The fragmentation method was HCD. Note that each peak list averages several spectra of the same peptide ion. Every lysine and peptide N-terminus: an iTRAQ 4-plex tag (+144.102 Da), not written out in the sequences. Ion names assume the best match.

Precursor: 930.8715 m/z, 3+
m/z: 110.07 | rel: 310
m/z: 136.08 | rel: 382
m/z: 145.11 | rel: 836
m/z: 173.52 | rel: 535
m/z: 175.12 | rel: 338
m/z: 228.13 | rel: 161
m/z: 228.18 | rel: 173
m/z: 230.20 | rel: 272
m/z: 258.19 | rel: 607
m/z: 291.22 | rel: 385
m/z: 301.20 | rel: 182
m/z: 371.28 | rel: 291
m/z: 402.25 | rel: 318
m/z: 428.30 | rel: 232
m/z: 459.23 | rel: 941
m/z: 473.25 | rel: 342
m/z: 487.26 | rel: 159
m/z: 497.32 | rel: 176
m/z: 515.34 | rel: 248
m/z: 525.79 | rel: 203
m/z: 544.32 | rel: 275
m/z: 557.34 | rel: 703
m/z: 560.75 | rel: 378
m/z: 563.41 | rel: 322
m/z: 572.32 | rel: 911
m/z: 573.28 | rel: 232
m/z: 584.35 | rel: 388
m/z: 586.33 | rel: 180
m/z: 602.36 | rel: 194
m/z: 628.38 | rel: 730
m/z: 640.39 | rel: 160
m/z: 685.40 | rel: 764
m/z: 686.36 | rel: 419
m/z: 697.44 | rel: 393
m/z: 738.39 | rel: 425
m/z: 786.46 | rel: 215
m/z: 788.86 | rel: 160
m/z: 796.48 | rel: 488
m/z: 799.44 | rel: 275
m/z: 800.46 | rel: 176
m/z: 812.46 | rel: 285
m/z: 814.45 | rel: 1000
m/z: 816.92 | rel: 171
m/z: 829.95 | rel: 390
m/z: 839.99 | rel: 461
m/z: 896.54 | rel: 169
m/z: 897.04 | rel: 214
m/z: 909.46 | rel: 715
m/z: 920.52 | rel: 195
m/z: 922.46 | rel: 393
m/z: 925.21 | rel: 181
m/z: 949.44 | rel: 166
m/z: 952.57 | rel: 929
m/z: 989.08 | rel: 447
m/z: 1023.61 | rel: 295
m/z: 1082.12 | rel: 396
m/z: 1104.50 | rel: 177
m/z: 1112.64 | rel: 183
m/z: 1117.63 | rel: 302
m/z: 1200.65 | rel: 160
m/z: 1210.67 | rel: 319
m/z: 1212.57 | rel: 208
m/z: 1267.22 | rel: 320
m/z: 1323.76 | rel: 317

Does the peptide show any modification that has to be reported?
No, there is none to report.

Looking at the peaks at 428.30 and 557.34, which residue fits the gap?
The residue matching the gap of 129.04 is glutamate (E), residue mass 129.04.

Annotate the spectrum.
291.22 (y1 +K) | 563.41 (y2 +K) | 952.57 (y5 +PYE) | 1023.61 (y6 +A) | 796.48 (y10++) | 839.99 (y11++ +S) | 896.54 (y12++ +L) | 989.08 (y14++ +GQ) | 1082.12 (y15++ +W) | 1117.63 (y16++ +A) | 1210.67 (y18++ +GE) | 1267.22 (y19++ +I) | 258.19 (b1 +L) | 371.28 (b2 +I) | 428.30 (b3 +G) | 557.34 (b4 +E) | 628.38 (b5 +A) | 1112.64 (b9) | 230.20 (a1) | 925.21 (precursor-NH3+++) | 402.25 (internal EK) | 640.39 (internal PAQKA) | 136.08 (imm Y) | 145.11 (intact tag) | 897.04 (y12++ iso1)

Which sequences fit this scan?
LIGEAWGQLSPAQKAPYEKK (0.99)